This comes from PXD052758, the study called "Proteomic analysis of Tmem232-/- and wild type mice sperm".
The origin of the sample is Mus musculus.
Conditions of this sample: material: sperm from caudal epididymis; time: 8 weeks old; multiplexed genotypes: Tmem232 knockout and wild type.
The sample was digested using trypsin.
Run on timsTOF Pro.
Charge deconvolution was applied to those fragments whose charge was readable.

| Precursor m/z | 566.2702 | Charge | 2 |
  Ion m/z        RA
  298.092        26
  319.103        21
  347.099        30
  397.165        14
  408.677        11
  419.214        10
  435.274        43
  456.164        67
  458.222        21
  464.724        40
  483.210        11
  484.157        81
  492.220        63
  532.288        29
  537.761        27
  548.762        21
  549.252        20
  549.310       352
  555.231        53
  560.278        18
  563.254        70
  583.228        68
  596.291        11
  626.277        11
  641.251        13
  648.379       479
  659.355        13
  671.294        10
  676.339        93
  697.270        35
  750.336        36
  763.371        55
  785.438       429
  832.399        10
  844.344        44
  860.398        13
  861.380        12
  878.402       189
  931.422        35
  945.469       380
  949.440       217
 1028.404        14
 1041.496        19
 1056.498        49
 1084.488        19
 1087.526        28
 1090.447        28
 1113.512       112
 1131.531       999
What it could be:
#1 GEC(+57.02)HVNFIR (prob. 0.99)
Modifications: carbamidomethylation on C3
Cleavages seen: 7 of 8
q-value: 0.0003
Source protein: Beta-mannosidase (Manba, Q8K2I4)
Position in protein: 174-182
Precursor neutral mass: 1130.526 Da
Order taken from the database: I8-R9
Marked peaks: y3 = 435.27, y4 = 549.31, y5 = 648.38, y6 = 785.44, y7 = 945.47, y8++ = 537.76, b3 = 347.10, b4 = 484.16, b5 = 583.23, b6 = 697.27, b7 = 844.34, y4-NH3 = 532.29, y7-NH3++ = 464.72, y8-H2O = 1056.50, a3 = 319.10, a4 = 456.16, a5 = 555.23, parent = 1131.53, C(+57.02)HV internal = 397.17